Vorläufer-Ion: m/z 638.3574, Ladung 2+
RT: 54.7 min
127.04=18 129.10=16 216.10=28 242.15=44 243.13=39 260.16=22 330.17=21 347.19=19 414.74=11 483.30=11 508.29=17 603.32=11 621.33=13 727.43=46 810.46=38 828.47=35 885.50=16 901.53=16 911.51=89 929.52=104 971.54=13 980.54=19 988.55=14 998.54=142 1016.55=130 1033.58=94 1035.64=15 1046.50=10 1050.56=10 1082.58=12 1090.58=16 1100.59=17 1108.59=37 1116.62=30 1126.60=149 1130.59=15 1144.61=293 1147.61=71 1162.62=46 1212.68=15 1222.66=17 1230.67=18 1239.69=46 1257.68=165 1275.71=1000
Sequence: KPRTPFTTSQL
Confidence in the match: firm
Elemental formula: C57H94N16O17
Calculated monoisotopic mass: 1274.6983 Da
Bond coverage: 8 of 10
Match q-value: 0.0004
Protein match: Homeobox protein MSX-2 (MSX2, P35548)
Location: 144-154
Species: Homo sapiens
Matched peaks: 216.10 internal SQ, 242.15 y2-H2O, 243.13 y2-NH3, 260.16 y2, 330.17 y3-NH3, 347.19 y3, 414.74 b7++, 483.30 b4, 727.43 b6, 810.46 b7-H2O, 828.47 b7, 901.53 a8, 911.51 b8-H2O, 929.52 b8, 988.55 a9, 998.54 b9-H2O, 1016.55 b9, 1050.56 y9, 1116.62 a10, 1126.60 b10-H2O, 1130.59 y10-NH3, 1144.61 b10, 1147.61 y10, 1275.71 parent

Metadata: The sample derives from Homo sapiens. The sample: material: primary tumor tissue (colon); clinical group: colorectal adenocarcinoma; extract: HLA class I peptides (W6/32 immunoprecipitation). Protease: none. Run on Orbitrap Ascend.